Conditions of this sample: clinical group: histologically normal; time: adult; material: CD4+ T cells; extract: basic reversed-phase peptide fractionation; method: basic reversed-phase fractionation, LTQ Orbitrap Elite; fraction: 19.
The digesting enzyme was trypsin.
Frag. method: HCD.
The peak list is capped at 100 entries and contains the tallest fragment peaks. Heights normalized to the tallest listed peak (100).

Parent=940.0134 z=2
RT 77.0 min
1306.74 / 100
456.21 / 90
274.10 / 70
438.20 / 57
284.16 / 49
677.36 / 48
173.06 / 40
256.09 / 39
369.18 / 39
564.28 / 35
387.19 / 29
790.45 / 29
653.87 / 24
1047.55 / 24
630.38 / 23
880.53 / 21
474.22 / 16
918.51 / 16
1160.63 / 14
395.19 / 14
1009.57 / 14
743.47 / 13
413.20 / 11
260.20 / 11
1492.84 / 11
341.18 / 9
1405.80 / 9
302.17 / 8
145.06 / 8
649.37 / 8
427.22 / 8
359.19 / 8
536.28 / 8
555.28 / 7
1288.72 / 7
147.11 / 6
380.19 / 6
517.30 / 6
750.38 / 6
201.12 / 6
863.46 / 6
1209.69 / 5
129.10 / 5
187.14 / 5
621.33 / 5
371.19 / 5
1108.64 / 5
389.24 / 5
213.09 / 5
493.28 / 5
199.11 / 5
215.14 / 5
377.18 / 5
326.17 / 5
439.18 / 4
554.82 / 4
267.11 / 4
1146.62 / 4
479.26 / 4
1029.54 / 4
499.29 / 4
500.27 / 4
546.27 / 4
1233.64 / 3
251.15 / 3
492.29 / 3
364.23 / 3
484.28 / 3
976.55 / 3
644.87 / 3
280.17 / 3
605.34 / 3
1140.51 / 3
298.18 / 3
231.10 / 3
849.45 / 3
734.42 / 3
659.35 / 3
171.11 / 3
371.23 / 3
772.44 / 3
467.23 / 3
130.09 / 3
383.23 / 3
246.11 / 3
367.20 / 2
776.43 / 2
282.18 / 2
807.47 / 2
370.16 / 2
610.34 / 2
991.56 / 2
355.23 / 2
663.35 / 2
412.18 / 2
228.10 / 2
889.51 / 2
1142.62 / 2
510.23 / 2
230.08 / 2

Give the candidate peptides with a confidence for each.
[Carbamyl]-ETLSVPTVEHIIQELK
Posterior probability: 0.99

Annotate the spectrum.
129.10  y1-H2O
130.09  y1-NH3
145.06  a1
147.11  y1
171.11  internal PT-CO
173.06  b1
187.14  internal TL-CO
199.11  internal PT
201.12  internal LS
215.14  internal TL
246.11  a2
251.15  internal HI
256.09  b2-H2O
260.20  y2
267.11  internal EH
274.10  b2
280.17  internal VPT-H2O
284.16  internal SVP
298.18  internal VPT
302.17  internal TLS
355.23  internal IIQ
359.19  a3
364.23  internal HII
369.18  b3-H2O
371.19  internal IQE
371.23  y3-H2O
380.19  internal EHI
387.19  b3
389.24  y3
427.22  internal PTVE
456.21  b4-H2O
467.23  internal TVEH
474.22  b4
479.26  internal VEHI
484.28  internal IIQE
492.29  internal HIIQ
493.28  internal EHII
499.29  y4-H2O
500.27  y4-NH3
517.30  y4
554.82  y9++
555.28  b5-H2O
564.28  internal PTVEH
605.34  y10++
630.38  y5
644.87  y11-H2O++
653.87  y11++
677.36  internal PTVEHI
743.47  y6
880.53  y7
991.56  y8-H2O
1009.57  y8
1108.64  y9
1209.69  y10
1288.72  y11-H2O
1306.74  y11
1405.80  y12
1492.84  y13